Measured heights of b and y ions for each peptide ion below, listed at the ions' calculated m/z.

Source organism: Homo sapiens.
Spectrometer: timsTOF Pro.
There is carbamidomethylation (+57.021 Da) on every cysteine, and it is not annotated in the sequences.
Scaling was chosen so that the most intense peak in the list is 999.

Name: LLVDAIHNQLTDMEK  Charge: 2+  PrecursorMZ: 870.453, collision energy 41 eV
[276.155, 505] = y2+
[407.196, 263] = y3+
[441.271, 988] = b4+
[512.308, 571] = b5+
[522.223, 999] = y4+
[623.271, 724] = y5+
[625.392, 527] = b6+
[736.355, 461] = y6+
[762.451, 538] = b7+
[864.413, 132] = y7+
[876.494, 439] = b8+
[978.456, 373] = y8+
[1004.552, 417] = b9+
[1115.515, 252] = y9+
[1117.636, 406] = b10+
[1218.684, 252] = b11+
[1299.636, 143] = y11+
[1333.711, 461] = b12+
[1414.663, 428] = y12+
[1513.732, 132] = y13+

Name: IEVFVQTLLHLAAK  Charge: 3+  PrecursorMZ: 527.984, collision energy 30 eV
[218.150, 608] = y2+
[243.134, 649] = b2+
[289.187, 268] = y3+
[342.202, 494] = b3+
[402.271, 865] = y4+
[433.777, 556] = y8++
[489.271, 134] = b4+
[497.806, 690] = y9++
[539.330, 639] = y5+
[547.340, 999] = y10++
[620.874, 391] = y11++
[647.382, 103] = b11++
[652.414, 700] = y6+
[670.408, 103] = y12++
[734.930, 505] = y13++
[765.498, 391] = y7+
[866.546, 247] = y8+
[994.604, 227] = y9+
[1093.673, 618] = y10+

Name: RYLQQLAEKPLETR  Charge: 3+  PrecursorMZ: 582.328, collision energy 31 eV
[405.209, 470] = y3+
[433.256, 599] = b3+
[518.293, 360] = y4+
[561.314, 559] = b4+
[615.346, 999] = y5+
[689.373, 859] = b5+
[743.441, 480] = y6+
[802.457, 380] = b6+
[873.494, 470] = b7+
[943.521, 549] = y8+
[1002.537, 100] = b8+

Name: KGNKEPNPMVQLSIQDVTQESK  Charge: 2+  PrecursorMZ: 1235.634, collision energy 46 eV
[428.262, 200] = b4+
[491.246, 182] = y4+
[557.304, 563] = b5+
[592.294, 999] = y5+
[691.362, 599] = y6+
[768.400, 182] = b7+

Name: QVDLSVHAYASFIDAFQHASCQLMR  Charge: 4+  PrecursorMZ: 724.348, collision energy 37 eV
[228.134, 725] = b2+
[306.159, 326] = y2+
[354.170, 347] = y5++
[390.206, 673] = b7++
[419.243, 873] = y3+
[425.725, 315] = b8++
[433.205, 515] = y7++
[501.734, 631] = y8++
[507.256, 568] = b9++
[543.277, 105] = b5+
[547.302, 105] = y4+
[586.291, 442] = b11++
[639.298, 284] = y10++
[642.346, 641] = b6+
[659.825, 515] = b12++
[674.816, 999] = y11++
[707.333, 883] = y5+
[716.367, 547] = b13++
[732.330, 904] = y12++
[788.872, 831] = y13++
[794.365, 116] = y6+
[850.442, 242] = b8+
[862.406, 389] = y14++
[865.402, 652] = y7+
[905.922, 231] = y15++
[941.440, 579] = y16++
[946.963, 358] = b17++
[1002.461, 221] = y8+
[1013.505, 368] = b9+
[1022.972, 484] = y17++
[1058.491, 305] = y18++
[1127.020, 463] = y19++
[1130.519, 799] = y9+
[1220.070, 126] = y21++
[1277.588, 515] = y10+
[1348.625, 116] = y11+
[1463.652, 105] = y12+

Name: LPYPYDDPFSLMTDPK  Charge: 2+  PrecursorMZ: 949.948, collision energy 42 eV
[211.144, 349] = b2+
[244.166, 872] = y2+
[374.207, 951] = b3+
[460.240, 412] = y4+
[471.260, 698] = b4+
[591.281, 174] = y5+
[634.324, 507] = b5+
[749.350, 761] = b6+
[864.377, 999] = b7+
[938.465, 190] = y8+
[1035.518, 365] = y9+
[1150.545, 523] = y10+

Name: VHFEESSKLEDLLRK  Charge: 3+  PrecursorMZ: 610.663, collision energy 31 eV
[237.135, 775] = b2+
[529.382, 398] = y4+
[642.288, 224] = b5+
[644.409, 428] = y5+
[723.894, 999] = y12++
[773.452, 500] = y6+
[797.428, 296] = y13++
[816.352, 520] = b7+
[886.536, 224] = y7+
[1101.663, 285] = y9+